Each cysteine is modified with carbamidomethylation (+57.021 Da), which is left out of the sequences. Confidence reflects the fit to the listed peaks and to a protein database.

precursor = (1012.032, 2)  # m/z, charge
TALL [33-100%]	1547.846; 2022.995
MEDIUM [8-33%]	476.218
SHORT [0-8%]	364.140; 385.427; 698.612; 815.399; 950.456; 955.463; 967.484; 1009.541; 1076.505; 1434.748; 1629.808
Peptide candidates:
1) TM[Oxidation]LNPGSALLTLSYLGAER	low, 60%
2) something else	low, 40%
Identified fragments: 476.218 = b4 | 1009.541 = y9 | 1547.846 = y15

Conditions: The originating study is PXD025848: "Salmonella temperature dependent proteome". Biological source: Salmonella enterica subsp. enterica serovar Typhimurium str. 14028S. Sample details: strain: 14028s (NCTC 12023); genotype: wild type; material: whole cell lysate; treatment: growth temperature 20 °C; medium: LB medium. Protease: trypsin. Tandem mass spectra were obtained on Q Exactive.